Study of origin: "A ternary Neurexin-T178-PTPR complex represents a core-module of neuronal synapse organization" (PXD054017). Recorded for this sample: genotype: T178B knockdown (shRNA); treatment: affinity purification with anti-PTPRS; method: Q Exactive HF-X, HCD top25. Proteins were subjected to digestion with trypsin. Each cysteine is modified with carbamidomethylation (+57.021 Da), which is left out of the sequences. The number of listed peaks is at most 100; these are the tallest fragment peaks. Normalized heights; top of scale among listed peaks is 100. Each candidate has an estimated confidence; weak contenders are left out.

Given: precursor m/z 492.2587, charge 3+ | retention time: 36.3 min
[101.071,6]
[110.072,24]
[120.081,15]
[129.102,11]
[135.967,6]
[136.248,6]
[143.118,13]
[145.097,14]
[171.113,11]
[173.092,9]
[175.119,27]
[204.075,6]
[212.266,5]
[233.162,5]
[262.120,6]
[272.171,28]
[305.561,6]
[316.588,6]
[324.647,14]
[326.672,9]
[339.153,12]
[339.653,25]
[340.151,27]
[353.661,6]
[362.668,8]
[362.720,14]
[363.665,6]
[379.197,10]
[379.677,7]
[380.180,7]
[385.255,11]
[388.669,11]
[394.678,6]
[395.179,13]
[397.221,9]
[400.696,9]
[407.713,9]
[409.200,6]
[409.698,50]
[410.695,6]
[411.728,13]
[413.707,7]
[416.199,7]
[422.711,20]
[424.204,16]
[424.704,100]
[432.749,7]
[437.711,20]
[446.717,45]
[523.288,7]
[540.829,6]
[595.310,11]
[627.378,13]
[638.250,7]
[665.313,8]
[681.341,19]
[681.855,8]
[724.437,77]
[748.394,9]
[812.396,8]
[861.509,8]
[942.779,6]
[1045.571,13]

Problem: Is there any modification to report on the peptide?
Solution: No, there is none to report.

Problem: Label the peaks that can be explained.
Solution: y(1) 175.119; y(5) 627.378; y(6) 724.437; y(6)++ 362.720; y(7) 861.509; y(9) 1045.571; y(9)++ 523.288; y(11)++ 595.310; y(13)++ 681.341; b(2) 171.113; b(9)++ 424.704; a(2) 143.118; imm H 110.072

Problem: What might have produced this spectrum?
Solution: IGDGSPSHPPILER
Match confidence: 99%

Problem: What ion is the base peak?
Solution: What appears at m/z 424.704 is b(9)++, namely the first 9 residues (IGDGSPSHP), charge 2+.

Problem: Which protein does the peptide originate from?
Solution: Protein sidekick-2 (Sdk2, Q6V4S5, Mus musculus), residues 1286 to 1299; it is shared, with other genes numbering 1.